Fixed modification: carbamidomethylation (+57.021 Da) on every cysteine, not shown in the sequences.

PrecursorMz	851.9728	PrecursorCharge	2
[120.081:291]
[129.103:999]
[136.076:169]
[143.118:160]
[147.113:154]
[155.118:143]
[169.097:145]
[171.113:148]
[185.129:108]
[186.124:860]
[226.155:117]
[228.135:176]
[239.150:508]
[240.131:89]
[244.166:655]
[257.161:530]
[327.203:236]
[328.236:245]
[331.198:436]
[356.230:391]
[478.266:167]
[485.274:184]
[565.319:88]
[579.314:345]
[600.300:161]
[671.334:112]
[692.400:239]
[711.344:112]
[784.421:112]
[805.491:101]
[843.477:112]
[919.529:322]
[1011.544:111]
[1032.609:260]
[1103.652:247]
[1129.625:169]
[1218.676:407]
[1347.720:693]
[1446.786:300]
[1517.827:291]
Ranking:
1. GKAVEDALNILTFSPK (prob. 0.99)
Mods: none; Error: +0.5 ppm; Intensity explained: 89%; Bond coverage: 13 of 15; Residues the ladder does not order: G1-K2, N9-I10
Explained peaks: 129.103 (y1-H2O), 186.124 (b2), 1347.720 (y12), 244.166 (y2), 257.161 (b3), 239.150 (b3-H2O), 331.198 (y3), 1218.676 (y11), 356.230 (b4), 579.314 (y5), 919.529 (y8), 1446.786 (y13), 120.081 (imm. F), 1517.827 (y14), 1032.609 (y9), 1103.652 (y10), 328.236 (a4), 692.400 (y6), 485.274 (b5), 228.135 (internal LN), 478.266 (y4), 600.300 (b6), 143.118 (internal AV-CO), 147.113 (y1), 171.113 (internal AV), 169.097 (b2-NH3), 226.155 (y2-H2O), 784.421 (b8), 671.334 (b7), 1011.544 (b10), 185.129 (internal AL)

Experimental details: The protein sample was treated with trypsin for digestion. Spectra were recorded on Q Exactive HF-X using HCD fragmentation.